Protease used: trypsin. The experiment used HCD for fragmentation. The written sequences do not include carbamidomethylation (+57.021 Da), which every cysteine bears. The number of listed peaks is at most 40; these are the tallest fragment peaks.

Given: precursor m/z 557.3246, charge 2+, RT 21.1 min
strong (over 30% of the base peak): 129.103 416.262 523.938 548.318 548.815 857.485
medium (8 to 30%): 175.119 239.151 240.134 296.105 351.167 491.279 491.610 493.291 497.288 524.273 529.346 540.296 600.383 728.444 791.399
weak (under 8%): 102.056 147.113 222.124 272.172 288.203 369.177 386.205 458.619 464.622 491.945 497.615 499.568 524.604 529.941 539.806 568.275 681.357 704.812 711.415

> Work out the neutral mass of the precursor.
1112.635 Da, calculated as (m/z − 1.00728) × 2.

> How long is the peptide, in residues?
10 amino acid residues.

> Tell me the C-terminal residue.
R, that is, arginine.

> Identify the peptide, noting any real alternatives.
{"QKEQAIGAIR": "almost certain, 99%"}

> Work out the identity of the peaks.
102.056: Imm-E, 175.119: y1, 239.151: b2-H2O, 240.134: b2-NH3, 288.203: y2, 369.177: b3-NH3, 386.205: b3, 416.262: y4, 493.291: y9++, 529.346: y5, 548.318: precursor-H2O++, 548.815: precursor-NH3++, 568.275: b5-NH3, 600.383: y6, 681.357: b6-NH3, 711.415: y7-NH3, 728.444: y7, 857.485: y8

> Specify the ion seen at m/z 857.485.
Identity of m/z 857.485: y8 - the last 8 residues (EQAIGAIR), charge 1+.

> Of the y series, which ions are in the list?
y1, y2, y4, y5, y6, y7, y8 and y9.

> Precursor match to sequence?
Expected m/z 557.3224; deviation +4.0 ppm.